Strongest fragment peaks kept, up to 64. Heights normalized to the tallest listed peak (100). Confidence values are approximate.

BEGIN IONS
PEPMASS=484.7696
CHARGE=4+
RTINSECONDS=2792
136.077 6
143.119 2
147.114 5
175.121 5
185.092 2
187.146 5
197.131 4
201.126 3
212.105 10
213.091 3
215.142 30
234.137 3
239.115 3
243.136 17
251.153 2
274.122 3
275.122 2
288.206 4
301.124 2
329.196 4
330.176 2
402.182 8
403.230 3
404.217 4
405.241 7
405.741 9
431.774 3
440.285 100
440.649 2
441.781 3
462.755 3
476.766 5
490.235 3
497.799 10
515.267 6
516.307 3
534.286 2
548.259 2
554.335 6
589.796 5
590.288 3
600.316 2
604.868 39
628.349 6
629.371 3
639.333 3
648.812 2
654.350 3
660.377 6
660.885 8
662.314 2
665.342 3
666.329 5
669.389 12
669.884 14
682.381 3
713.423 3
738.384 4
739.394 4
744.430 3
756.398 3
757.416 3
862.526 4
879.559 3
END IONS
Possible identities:
- THYILIQDGGALHIGAEK: highly likely, 90%
Modified residues: none
Molecular formula: C87H138N24O26
Calculated mass: 1935.0214 Da
Share of listed intensity explained: 12%
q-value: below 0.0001
Organism: Homo sapiens
Precursor neutral mass: 1935.049 Da
Peak labels:
  147.114 y1
  404.217 y4
  654.350 y6
  476.766 y10^2
  534.286 y11^2
  239.115 b2
  402.182 b3
  515.267 b4
  628.349 b5
  589.796 y12-17^2
  136.077 immonium Y

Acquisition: The analysed material came from Homo sapiens. Sample conditions: strain: HK-2; material: cells. Digested with trypsin. Mass spectrometer Q Exactive, fragmentation HCD.